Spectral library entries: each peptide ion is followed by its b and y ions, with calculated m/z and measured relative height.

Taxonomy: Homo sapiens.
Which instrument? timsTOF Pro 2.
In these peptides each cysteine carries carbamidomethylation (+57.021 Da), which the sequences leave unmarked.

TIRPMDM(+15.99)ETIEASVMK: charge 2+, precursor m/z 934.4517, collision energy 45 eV
377.222 70 y3
464.254 80 y4
535.291 67 y5
599.333 24 b5
664.333 70 y6
714.360 86 b6
861.396 100 b7
878.465 55 y8
990.438 88 b8
1091.486 87 b9
1154.543 40 y10
1204.570 76 b10
1333.613 13 b11
1400.611 61 y12
1491.682 78 b13
1590.750 65 b14

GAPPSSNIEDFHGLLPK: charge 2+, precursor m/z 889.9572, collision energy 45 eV
244.166 75 y2
357.250 54 y3
497.235 40 b6
527.355 100 y5
611.278 23 b7
664.414 24 y6
724.362 100 b8
811.482 85 y7
853.405 68 b9
926.509 37 y8
968.432 58 b10
1055.552 76 y9
1115.500 52 b11
1168.636 10 y10
1252.559 37 b12
1282.679 25 y11
1369.711 46 y12
1422.665 11 b14
1456.743 40 y13
1535.749 35 b15
1553.796 43 y14

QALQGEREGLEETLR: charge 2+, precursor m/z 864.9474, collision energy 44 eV
389.251 100 y3
518.293 63 y4
647.336 60 y5
817.441 39 y7
946.484 41 y8
1102.585 54 y9
1211.601 56 b11

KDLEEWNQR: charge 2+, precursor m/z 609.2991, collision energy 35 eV
244.129 47 b2
303.178 34 y2
417.220 15 y3
603.300 100 y4
615.298 57 b5
732.342 85 y5
801.378 33 b6
861.385 51 y6
974.469 35 y7
1089.496 80 y8

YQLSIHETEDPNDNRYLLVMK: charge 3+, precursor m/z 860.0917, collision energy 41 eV
292.129 13 b2
405.213 56 b3
518.802 52 y8 2+
605.329 15 b5
681.864 53 y11 2+
739.377 35 y12 2+
742.388 32 b6
854.422 76 y14 2+
871.431 27 b7
918.943 51 y15 2+
987.473 100 y16 2+
1036.597 39 y8
1044.985 33 b17 2+
1087.531 36 y18 2+
1101.521 13 b9
1101.527 27 b18 2+
1144.073 7 y19 2+
1151.061 39 b19 2+
1216.548 40 b10
1216.581 65 b20 2+
1362.720 35 y11
1427.644 56 b12

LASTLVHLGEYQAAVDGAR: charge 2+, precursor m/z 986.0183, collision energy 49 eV
303.178 85 y3
486.292 62 b5
517.273 65 y5
659.347 32 y7
722.420 40 b7
835.504 84 b8
950.469 57 y9
1021.568 100 b10
1079.512 66 y10
1136.533 58 y11
1249.617 49 y12
1386.676 11 y13
1668.859 27 b16

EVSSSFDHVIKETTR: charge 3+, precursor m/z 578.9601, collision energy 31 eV
374.222 76 y6 2+
377.214 49 y3
492.285 76 y8 2+
506.257 76 y4
615.312 53 b11 2+
623.333 21 y10 2+
634.352 41 y5
666.849 42 y11 2+
710.365 65 y12 2+
747.436 28 y6
752.310 37 b7
753.881 100 y13 2+
803.415 67 y14 2+
846.504 39 y7
1098.590 33 y9